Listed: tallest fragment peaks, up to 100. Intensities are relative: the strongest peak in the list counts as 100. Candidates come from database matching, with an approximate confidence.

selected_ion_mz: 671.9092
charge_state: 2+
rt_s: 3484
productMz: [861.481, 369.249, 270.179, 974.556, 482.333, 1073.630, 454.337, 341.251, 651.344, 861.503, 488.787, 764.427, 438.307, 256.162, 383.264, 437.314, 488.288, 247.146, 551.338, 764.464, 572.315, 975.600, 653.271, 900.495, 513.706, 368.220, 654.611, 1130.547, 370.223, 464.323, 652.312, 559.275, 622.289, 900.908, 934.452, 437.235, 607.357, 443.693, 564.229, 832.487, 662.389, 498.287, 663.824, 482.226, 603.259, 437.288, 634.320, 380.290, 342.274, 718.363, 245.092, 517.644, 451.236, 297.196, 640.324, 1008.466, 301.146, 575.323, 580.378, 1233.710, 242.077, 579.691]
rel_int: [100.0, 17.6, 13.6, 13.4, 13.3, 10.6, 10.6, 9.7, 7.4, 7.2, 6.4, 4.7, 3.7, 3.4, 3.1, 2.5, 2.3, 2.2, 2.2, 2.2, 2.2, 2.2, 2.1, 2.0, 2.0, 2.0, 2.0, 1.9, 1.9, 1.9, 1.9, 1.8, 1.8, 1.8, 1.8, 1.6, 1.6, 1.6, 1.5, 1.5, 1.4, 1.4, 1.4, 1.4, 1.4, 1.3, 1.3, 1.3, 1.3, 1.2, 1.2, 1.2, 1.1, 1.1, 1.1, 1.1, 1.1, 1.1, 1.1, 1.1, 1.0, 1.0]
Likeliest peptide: LGVVIPISIFER [99%]
Modifications: none
Chemical formula: C64H107N15O16
Calculated monoisotopic mass: 1341.8020 Da
Bond coverage: 5 of 11
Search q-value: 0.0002
From protein: N-carbamoylputrescine amidase (CCNA_00212, A0A0H3C689)
Organism: Caulobacter vibrioides
Precursor neutral mass: 1341.804 Da
Residues whose order the peaks leave open: L1-V3, S8-R12
Marked peaks: 256.162 = int(GVV); 270.179 = b3; 341.251 = a4; 369.249 = b4; 454.337 = a5; 464.323 = b5-H2O; 482.333 = b5; 634.320 = y5-NH3; 651.344 = y5; 764.427 = y6; 861.481 = y7; 974.556 = y8; 1073.630 = y9

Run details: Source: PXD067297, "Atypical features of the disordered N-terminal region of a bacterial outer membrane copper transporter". Biological source: Caulobacter vibrioides NA1000. Sample details: strain: NA1000; medium: PYE. The digesting enzyme was trypsin. The peptides were measured on timsTOF Pro.